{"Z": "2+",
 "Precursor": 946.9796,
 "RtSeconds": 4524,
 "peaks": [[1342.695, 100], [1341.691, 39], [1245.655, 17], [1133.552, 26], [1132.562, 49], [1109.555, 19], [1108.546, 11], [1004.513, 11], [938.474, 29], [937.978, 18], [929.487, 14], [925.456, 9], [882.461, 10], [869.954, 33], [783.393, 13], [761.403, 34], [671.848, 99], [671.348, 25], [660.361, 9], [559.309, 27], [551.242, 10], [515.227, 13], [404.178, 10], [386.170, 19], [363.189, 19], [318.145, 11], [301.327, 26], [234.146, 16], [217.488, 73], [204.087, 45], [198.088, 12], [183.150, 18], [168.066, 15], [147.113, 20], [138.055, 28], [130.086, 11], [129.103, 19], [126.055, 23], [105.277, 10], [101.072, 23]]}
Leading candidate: EAGCRFINLQPSTLTDK
Probability: 90%
Modified residues: none; Molecular formula: C81H133N23O27S; Error: -0.8 ppm; Bond coverage: 4 of 16; Observed mass: 1891.945 Da; Stretches of unproven order: A2-Q10, P11-L14, T15-D16
Peak labels: b10 = 1132.562 | y7 = 761.403 | prec-NH3(2+) = 938.474 | y5-H2O = 559.309 | imm(Q) = 101.072 | y1 = 147.113 | y3 = 363.189 | y1-H2O = 129.103 | prec-H2O(2+) = 937.978 | y1-NH3 = 130.086 | y16(2+) = 882.461

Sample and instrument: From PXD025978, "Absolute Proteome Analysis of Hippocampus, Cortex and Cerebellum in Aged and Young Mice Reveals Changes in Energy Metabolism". The biological material was derived from Mus musculus. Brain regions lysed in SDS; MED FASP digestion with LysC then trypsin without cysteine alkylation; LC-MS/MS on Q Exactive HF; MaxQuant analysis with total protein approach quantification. Recorded for this sample: strain: C57BL/10J; extract: SDS lysate, MED FASP LysC and trypsin digest. Proteolysis was carried out with trypsin. Acquisition: HCD on Q Exactive HF.